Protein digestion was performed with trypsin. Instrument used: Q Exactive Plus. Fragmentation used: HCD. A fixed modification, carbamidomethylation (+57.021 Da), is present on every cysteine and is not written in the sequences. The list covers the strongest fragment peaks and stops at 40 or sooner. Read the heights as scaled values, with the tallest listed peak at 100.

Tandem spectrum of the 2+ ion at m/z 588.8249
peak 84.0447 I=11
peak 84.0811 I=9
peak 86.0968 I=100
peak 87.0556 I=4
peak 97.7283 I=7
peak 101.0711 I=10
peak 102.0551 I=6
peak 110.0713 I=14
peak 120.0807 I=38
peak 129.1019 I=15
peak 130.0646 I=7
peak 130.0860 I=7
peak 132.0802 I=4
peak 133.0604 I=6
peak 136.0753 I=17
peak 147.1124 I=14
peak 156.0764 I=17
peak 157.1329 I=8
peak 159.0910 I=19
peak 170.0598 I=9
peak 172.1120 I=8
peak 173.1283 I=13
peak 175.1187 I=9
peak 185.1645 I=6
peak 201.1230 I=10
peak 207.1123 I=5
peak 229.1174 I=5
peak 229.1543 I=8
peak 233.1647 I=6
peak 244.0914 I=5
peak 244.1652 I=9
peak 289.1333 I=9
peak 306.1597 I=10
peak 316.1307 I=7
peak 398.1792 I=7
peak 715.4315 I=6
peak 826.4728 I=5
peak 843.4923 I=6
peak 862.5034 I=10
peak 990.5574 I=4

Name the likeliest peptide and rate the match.
* WFQLQDLVK - 0.99

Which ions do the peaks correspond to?
84.0447: imm Q-17
84.0811: imm K-17
86.0968: imm L/I
101.0711: imm Q
120.0807: imm F
129.1019: y(1)-18
130.0860: y(1)-17
147.1124: y(1)
159.0910: imm W
201.1230: internal-DL-28
229.1174: internal-DL
229.1543: y(2)-17
244.0914: internal-QD
306.1597: a(2)
715.4315: y(6)
826.4728: y(7)-17
843.4923: y(7)
990.5574: y(8)

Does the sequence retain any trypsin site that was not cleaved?
No site was missed.

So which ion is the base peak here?
For m/z 86.0968, the assignment is imm L/I: the immonium ion of leucine or isoleucine.

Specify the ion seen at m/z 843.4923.
The annotation at m/z 843.4923 is y(7), which stands for the last 7 residues (QLQDLVK), charge 1+.

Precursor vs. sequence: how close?
The expected m/z is 588.8242, making the error +1.1 ppm.